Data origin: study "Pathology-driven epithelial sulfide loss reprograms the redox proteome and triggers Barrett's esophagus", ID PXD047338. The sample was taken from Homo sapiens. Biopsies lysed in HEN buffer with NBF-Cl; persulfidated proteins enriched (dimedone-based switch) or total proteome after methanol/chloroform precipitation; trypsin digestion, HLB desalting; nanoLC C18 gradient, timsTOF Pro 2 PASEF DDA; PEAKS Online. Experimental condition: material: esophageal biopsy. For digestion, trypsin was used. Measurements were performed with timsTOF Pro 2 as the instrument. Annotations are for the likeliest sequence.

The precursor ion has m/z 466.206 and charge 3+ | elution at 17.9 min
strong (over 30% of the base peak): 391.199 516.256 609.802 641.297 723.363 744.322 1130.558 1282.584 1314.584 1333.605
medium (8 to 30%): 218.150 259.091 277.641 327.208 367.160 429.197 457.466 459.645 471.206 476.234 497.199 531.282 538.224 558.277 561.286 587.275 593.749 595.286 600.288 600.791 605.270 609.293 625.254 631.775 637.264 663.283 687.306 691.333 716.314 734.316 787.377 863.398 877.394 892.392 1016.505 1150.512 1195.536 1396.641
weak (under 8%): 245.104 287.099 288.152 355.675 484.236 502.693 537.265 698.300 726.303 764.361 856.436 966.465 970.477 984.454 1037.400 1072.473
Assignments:
218.150  y(2)
476.234  y(4)
516.256  b(4)
538.224  y(9)-H2O++
587.275  y(5)-H2O
605.270  y(5)
663.283  b(5)
716.314  y(6)-H2O
734.316  y(6)
Candidate peptides:
1) FRPDM(ox)EEEEAK (confidence 99%)
Mods: oxidation on M5; Chemical formula: C58H89N15O23S; Backbone bonds with an ion: 5 of 10; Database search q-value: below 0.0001; Species: Homo sapiens; Observed mass: 1395.596 Da; Order taken from the database: F1-D4, A10-K11